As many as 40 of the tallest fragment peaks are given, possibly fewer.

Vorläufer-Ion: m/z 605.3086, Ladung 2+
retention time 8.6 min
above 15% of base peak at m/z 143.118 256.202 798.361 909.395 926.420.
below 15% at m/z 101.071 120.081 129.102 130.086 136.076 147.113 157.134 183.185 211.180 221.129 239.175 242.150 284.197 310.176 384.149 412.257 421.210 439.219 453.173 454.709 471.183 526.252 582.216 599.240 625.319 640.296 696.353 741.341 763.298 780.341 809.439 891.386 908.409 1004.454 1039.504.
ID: [Carbamidomethyl]-ILQGTNSEYK
Certainty: 85%
Alternative assignments: none
Mods: carbamidomethylation on the N-terminus; Molecular formula: C52H84N14O19; Bond coverage: 9 of 9; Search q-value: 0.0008; Organism: Dictyostelium discoideum; Order not fixed by the main ion series: none
Fragment ions:
m/z 101.071: imm Q
m/z 129.102: y1-H2O
m/z 130.086: y1-NH3
m/z 136.076: imm Y
m/z 143.118: a1
m/z 147.113: y1
m/z 242.150: internal LQ
m/z 256.202: a2
m/z 284.197: b2
m/z 310.176: y2
m/z 412.257: b3
m/z 421.210: y3-H2O
m/z 439.219: y3
m/z 454.709: y8-H2O 2+
m/z 526.252: y4
m/z 640.296: y5
m/z 741.341: y6
m/z 798.361: y7
m/z 908.409: y8-H2O
m/z 909.395: y8-NH3
m/z 926.420: y8
m/z 1039.504: y9

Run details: The study covers Dictyostelium discoideum and Salmonella enterica subsp. enterica serovar Typhimurium str. 14028S. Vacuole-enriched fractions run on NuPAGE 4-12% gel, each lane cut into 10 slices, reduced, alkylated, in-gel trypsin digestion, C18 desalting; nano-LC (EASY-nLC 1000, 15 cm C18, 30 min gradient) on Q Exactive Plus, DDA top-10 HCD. Sample details: fraction: gel slice 5. The proteins had been digested by trypsin. Note that fragmentation was by HCD.